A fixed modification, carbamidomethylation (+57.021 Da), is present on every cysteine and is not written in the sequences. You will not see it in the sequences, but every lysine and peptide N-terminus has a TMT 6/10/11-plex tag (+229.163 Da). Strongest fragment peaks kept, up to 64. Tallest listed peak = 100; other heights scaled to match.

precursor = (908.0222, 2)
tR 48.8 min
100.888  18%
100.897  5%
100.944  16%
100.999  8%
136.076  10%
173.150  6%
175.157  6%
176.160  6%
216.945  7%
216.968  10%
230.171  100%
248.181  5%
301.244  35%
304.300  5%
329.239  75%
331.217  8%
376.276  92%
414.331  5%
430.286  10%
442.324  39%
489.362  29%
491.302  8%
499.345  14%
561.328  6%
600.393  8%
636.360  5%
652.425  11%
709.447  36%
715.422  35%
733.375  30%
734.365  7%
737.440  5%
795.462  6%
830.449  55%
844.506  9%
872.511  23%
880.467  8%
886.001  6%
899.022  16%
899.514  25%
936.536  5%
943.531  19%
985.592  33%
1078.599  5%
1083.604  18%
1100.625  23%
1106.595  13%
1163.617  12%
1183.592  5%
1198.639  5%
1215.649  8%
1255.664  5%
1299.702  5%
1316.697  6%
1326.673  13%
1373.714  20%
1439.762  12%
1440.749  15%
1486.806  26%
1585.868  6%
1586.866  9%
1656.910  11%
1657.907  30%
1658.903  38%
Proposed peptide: VLGTDDLYGYLK - firm
PTMs: only the fixed ones | Calculated monoisotopic mass: 1814.0231 Da | Protein: Casein kinase II subunit alpha (Csnk2a2, F7FH41) | Observed mass: 1814.030 Da | Order not shown by the fragments: none
Explained peaks: imm. Y = 136.076 | tag ion = 230.171 | a1 = 301.244 | b1 = 329.239 | y1 = 376.276 | a2 = 414.331 | b2 = 442.324 | y2 = 489.362 | b3 = 499.345 | b4 = 600.393 | y3 = 652.425 | y4 = 709.447 | b5 = 715.422 | b6 = 830.449 | y5 = 872.511 | p-H2O++ = 899.022 | p-NH3++ = 899.514 | b7 = 943.531 | y6 = 985.592 | a8 = 1078.599 | y7-NH3 = 1083.604 | y7 = 1100.625 | b8 = 1106.595 | b9 = 1163.617 | y8 = 1215.649 | y9 = 1316.697 | b10 = 1326.673 | y10 = 1373.714 | b11 = 1439.762 | y11 = 1486.806
Further peaks fit a co-eluting peptide: TVMGDFAQFVDK (2+), giving b2 = 430.286 | y2 = 491.302 | b3 = 561.328 | b5 = 733.375 | y4 = 737.440 | y6 = 936.536 | y8 = 1198.639

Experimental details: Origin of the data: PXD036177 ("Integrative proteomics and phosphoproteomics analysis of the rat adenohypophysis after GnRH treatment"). Sample origin: Rattus norvegicus. Experimental condition: material: adenohypophysis; multiplexed conditions: negative control and GnRH (gonadorelin) treated. The proteins underwent trypsin digestion. Instrument used: Q Exactive HF. Fragmentation used: HCD.